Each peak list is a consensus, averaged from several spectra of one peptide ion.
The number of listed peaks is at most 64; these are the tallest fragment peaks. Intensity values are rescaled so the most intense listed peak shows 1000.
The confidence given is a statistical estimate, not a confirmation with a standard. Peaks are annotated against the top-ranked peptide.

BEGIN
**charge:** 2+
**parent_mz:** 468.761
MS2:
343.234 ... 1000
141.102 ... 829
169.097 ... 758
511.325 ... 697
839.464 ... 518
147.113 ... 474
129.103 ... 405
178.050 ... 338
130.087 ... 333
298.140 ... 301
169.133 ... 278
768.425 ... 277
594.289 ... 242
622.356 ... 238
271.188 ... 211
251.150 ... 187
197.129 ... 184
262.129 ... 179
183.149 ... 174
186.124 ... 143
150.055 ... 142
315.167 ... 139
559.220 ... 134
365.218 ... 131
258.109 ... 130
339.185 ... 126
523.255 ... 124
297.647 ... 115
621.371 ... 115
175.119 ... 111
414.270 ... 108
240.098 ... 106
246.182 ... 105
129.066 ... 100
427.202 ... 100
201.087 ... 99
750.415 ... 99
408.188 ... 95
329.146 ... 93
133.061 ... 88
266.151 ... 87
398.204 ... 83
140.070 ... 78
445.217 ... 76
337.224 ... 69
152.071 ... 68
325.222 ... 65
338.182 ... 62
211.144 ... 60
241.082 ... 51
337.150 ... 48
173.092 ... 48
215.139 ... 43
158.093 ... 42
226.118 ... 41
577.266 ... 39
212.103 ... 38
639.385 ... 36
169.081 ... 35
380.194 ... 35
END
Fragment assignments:
ion	m/z
y1-18	129.103
y1-17	130.087
a2	141.102
y1	147.113
b2	169.097
int PV-28	169.133
int AE-28	173.092
int PV	197.129
int AE	201.087
int QP	226.118
int EQ-18	240.098
y2	246.182
int EQ	258.109
int PAP	266.151
b3	298.140
y3-18	325.222
int AEQ	329.146
y3	343.234
int PAPV	365.218
b4-18	408.188
y4	414.270
y5	511.325
b5	523.255
b6-17	577.266
b6	594.289
y6-17	622.356
y6	639.385
y7-18	750.415
y7	768.425
y8	839.464
Best candidate: PAEQPAPVK
Probability correct: 99%
Modifications: none
Calculated mass: 935.5076 Da
From protein: Tail-specific protease (prc, P23865)
Position in protein: 674-682
Stretches of unproven order: none

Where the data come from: Sample from Escherichia coli. The data were collected using HCD fragmentation.